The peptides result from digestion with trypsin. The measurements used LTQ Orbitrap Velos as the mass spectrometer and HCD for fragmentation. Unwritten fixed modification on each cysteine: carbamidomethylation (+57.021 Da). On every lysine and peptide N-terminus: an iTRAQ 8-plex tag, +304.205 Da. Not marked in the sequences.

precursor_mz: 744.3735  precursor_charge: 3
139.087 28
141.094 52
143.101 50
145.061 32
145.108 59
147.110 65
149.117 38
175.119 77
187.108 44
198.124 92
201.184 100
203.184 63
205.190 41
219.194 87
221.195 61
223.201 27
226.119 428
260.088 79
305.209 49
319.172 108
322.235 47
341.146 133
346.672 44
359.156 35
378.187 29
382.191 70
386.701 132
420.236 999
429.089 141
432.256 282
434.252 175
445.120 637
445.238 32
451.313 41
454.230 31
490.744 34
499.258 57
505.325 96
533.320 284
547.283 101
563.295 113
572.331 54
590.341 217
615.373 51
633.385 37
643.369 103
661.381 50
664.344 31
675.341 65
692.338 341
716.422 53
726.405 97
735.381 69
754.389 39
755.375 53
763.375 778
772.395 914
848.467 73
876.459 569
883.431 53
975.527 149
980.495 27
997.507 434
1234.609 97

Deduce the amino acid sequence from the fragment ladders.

From precursor m/z 744.3735 and charge 3+, the neutral mass comes to 2230.099 Da.

We read the y series from the C-terminus, starting from water plus a proton (19.018):
y1 175.119: +156.101 = R
y3 319.172: +144.053 = perhaps G + S (order unknown)
y4 432.256: +113.084 = L/I
y5 547.283: +115.027 = D
y6 675.341: +128.058 = Q
y7 772.395: +97.054 = P
y9 997.507: +225.112 = perhaps P + Q (order unknown)
Final y -> MH+: 1233.60 = unidentified residues

b series, reading in from the N-terminus, initial value a proton (1.007):
b1 434.252: +433.245 = E with the terminal +304.21
b2 563.295: +129.043 = E
b3 692.338: +129.043 = E
b4 763.375: +71.037 = A
b5 876.459: +113.084 = L/I
b6 975.527: +99.068 = V
b(n) 1234.609: +259.082 = perhaps C(+57.02) + V, or M + Q (order unknown)

Reading, N- to C-terminus: EEEALV<gap 259.082><gap 225.112>PQDL<gap 144.053>R (unresolved stretches are given as masses). I and L are not distinguished.

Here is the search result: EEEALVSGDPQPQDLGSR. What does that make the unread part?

259.082: SGD, 259.080 by calculation
225.112: PQ, 225.111 by calculation
144.053: GS, 144.053 by calculation
Total: 2230.102 Da calculated, 2230.099 Da from the precursor.

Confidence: 0.99
Fragment annotation: 145.06 = internal-SG | 175.12 = y1 | 187.11 = internal-VS | 198.12 = internal-PQ-28 | 226.12 = internal-PQ | 260.09 = internal-SGD | 305.21 = whole tag | 319.17 = y3 | 341.15 = internal-DPQ | 359.16 = internal-VSGD | 378.19 = y7-17^2 | 386.70 = y7^2 | 432.26 = y4 | 434.25 = b1 | 454.23 = internal-PQDL | 490.74 = y9-17^2 | 499.26 = y9^2 | 547.28 = y5 | 563.30 = b2 | 664.34 = a3 | 675.34 = y6 | 692.34 = b3 | 735.38 = a4 | 754.39 = y7-18 | 755.38 = y7-17 | 763.38 = b4 | 772.40 = y7 | 848.47 = a5 | 876.46 = b5 | 883.43 = y8-17 | 975.53 = b6 | 997.51 = y9 | 1234.61 = b9